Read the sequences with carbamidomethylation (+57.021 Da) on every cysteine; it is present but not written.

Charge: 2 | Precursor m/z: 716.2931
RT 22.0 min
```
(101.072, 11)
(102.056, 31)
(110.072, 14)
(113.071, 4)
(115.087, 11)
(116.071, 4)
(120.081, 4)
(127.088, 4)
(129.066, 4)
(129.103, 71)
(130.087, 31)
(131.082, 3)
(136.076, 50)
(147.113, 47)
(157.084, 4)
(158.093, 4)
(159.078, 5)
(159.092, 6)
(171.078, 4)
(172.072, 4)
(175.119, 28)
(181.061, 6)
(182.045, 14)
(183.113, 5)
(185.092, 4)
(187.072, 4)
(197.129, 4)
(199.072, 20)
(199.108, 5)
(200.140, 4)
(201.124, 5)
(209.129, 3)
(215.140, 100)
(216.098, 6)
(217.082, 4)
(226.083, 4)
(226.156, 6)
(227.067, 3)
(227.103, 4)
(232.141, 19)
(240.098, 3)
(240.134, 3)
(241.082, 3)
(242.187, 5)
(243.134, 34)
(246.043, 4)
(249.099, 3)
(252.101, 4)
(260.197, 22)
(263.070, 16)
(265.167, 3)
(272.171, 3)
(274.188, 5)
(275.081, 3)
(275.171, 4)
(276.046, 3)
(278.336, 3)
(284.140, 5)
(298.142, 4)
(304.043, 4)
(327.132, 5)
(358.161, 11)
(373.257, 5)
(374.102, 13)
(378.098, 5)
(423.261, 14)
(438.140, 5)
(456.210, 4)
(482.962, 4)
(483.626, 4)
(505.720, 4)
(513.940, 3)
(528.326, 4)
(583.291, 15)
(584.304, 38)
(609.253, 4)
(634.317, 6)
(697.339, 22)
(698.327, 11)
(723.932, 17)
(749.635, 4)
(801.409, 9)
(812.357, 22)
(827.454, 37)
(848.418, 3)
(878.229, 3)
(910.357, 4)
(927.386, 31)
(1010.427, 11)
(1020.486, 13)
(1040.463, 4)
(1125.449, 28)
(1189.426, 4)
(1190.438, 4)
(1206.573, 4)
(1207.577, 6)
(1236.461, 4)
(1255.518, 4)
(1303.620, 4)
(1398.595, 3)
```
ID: IEDM(ox)DDNCYLK (high)
Modifications: oxidation on M4
Theoretical neutral mass: 1430.5694 Da
Error: +1.6 ppm
Share of listed intensity explained: 51%
From protein: CD48 antigen (CD48, P09326)
Protein's organism: Homo sapiens
Neutral mass: 1430.572 Da
Annotated peaks: {"102.06": "Imm-E", "129.10": "y1-18", "130.09": "y1-17", "136.08": "Imm-Y", "147.11": "y1", "215.14": "a2", "242.19": "y2-18", "243.13": "b2", "260.20": "y2", "358.16": "b3", "378.10": "DM(ox)D internal", "423.26": "y3", "583.29": "y4", "697.34": "y5", "812.36": "y6", "910.36": "y7-17", "927.39": "y7", "1010.43": "y8-64", "1125.45": "y9-64"}

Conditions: Sample origin: Homo sapiens. Sample conditions: material: PBMC supernatant (secretome). The protein sample was treated with trypsin for digestion. Fragmentation | HCD.